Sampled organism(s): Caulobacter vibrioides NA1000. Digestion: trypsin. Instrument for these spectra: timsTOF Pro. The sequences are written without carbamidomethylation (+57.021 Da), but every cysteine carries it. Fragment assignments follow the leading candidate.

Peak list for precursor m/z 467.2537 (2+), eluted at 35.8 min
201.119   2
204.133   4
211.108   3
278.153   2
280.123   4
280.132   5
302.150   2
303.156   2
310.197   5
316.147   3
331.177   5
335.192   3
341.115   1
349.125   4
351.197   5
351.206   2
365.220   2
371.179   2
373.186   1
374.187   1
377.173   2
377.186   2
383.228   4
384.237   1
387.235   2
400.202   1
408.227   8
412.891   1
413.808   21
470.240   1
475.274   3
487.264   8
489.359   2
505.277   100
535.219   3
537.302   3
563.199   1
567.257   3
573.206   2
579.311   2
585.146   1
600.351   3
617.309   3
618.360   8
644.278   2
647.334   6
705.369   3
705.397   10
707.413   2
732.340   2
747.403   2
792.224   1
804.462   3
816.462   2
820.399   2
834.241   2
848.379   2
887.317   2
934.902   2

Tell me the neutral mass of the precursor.
Mass (neutral) 932.493 Da, computed as (m/z − 1.00728) × 2.

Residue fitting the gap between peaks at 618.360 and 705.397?
Observed difference: 87.037. Matching residue: serine (S). Residue mass: 87.032.

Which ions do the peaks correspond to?
y(2)+ = 204.133; b(2)-H2O+ = 211.108; internal PGF = 302.150; b(3)+ = 316.147; y(3)+ = 351.206; y(4)+ = 408.227; y(5)+ = 505.277; y(6)+ = 618.360; y(7)+ = 705.397; y(8)+ = 804.462

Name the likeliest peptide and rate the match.
EVSIPGFGK (prob. 99%)

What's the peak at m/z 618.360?
m/z 618.360: y(6)+, the last 6 residues (IPGFGK), charge 1+.